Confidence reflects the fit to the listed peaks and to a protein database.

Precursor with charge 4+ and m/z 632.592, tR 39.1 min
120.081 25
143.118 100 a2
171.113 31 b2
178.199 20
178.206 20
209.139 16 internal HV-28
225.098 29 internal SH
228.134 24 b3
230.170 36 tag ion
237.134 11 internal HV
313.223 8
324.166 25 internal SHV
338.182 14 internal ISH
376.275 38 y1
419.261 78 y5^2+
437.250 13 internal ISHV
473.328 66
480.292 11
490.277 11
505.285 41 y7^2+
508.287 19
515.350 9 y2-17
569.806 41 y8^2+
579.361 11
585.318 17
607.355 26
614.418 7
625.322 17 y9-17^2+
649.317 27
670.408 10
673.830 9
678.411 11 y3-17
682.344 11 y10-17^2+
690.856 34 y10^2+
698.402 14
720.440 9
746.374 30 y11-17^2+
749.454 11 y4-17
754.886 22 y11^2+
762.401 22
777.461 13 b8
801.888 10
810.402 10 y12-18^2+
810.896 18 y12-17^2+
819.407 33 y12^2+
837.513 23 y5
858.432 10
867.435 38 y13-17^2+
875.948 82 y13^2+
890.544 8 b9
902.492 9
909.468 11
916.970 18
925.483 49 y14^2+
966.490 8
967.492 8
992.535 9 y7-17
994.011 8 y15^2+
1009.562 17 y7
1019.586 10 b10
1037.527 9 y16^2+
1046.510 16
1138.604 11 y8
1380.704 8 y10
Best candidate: AVGLISHVLEQNQEGDAAYRK[TMT6plex] (confidence 0.99)
Mods: a TMT 6/10/11-plex tag on K21 | Formula: C107[13C]4H180N31[15N]O35 | Calculated mass: 2526.3393 Da | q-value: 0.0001 | Protein's organism: Mus musculus | Precursor neutral mass: 2526.339 Da | Order taken from the database: A1-V2, N12-Q13, G15-D16, A17-R20

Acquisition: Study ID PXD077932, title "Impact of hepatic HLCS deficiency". Sample origin: Mus musculus. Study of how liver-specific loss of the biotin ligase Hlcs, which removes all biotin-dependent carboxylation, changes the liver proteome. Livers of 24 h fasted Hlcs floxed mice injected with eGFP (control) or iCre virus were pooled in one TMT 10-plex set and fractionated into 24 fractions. Recorded for this sample: run type: fraction series; material: liver; genotype: Hlcs floxed; time: 24 h fasted; tmt mix: eGFP-injected control and iCre-injected Hlcs liver knockout; fraction: 2. Enzymatic digestion was performed using trypsin. Fragment spectra were generated by HCD and measured on Orbitrap Fusion Lumos.